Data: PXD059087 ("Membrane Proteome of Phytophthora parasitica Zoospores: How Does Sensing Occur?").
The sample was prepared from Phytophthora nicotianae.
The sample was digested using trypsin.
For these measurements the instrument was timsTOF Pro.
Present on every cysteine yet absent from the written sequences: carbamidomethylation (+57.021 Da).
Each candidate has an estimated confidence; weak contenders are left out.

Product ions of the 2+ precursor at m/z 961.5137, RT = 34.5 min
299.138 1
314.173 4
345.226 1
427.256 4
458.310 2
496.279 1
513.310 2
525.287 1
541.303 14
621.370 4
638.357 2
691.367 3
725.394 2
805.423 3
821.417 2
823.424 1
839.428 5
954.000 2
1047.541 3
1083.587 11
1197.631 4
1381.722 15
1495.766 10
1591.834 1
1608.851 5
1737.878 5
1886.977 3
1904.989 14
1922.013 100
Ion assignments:
- 299.138: int(NPS)
- 314.173: b3
- 345.226: y3
- 427.256: b4
- 458.310: y4
- 541.303: b5
- 621.370: y5
- 638.357: b6
- 691.367: y12(2+)
- 725.394: b7
- 821.417: b8-18
- 839.428: b8
- 1083.587: y9
- 1197.631: y10
- 1381.722: y12
- 1495.766: y13
- 1591.834: y14-17
- 1608.851: y14
- 1737.878: y15
- 1922.013: precursor
What it could be: {"AIELNPSNPTTYYLLGR": 0.99}
Elemental formula: C87H136N22O27; Calculated mass: 1920.9945 Da; Mass error: +9.5 ppm; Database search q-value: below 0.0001; Observed mass: 1921.013 Da; Order not shown by the fragments: A1-I2, P9-Y12, L15-R17